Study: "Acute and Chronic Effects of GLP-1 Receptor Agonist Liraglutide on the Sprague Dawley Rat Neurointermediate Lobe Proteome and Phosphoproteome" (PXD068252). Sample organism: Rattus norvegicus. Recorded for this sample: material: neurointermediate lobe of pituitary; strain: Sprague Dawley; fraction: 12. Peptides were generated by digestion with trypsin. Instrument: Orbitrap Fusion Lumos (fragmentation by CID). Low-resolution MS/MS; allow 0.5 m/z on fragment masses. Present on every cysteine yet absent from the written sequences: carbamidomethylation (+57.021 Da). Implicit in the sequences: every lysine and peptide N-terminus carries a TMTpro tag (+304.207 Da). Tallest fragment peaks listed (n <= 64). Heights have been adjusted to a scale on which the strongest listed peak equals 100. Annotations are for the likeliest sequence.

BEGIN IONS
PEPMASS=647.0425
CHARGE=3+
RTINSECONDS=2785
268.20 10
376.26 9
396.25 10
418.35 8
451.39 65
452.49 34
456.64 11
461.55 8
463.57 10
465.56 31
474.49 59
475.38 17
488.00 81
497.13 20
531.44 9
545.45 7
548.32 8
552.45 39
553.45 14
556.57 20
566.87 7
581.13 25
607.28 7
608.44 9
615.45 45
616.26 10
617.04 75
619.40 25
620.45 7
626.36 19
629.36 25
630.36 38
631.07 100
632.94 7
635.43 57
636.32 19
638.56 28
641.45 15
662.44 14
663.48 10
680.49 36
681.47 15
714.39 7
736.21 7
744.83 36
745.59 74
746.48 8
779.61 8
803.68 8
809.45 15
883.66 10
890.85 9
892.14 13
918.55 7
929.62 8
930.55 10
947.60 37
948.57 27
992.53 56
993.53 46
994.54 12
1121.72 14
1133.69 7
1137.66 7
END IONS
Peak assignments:
- y1, 451.39
- b6^2+, 461.55
- y6^2+, 474.49
- b7-18^2+, 488.00
- b7^2+, 497.13
- b8^2+, 545.45
- y2, 552.45
- b9^2+, 581.13
- b3, 607.28
- y9-18^2+, 608.44
- b10^2+, 630.36
- prec-18^3+, 641.45
- y3-18, 662.44
- y3, 680.49
- y3 13C, 681.47
- b12^2+, 744.83
- y4, 779.61
- y6-18, 929.62
- y6, 947.60
- y6 13C, 948.57
- b7, 992.53
Top candidate: SSQVQSAPAVQTK
Confidence: confident, 99%
Calculated monoisotopic mass: 1938.1031 Da | Precursor mass error: +1.3 ppm | Share of listed intensity explained: 41% | Species: Rattus norvegicus | Precursor neutral mass: 1938.106 Da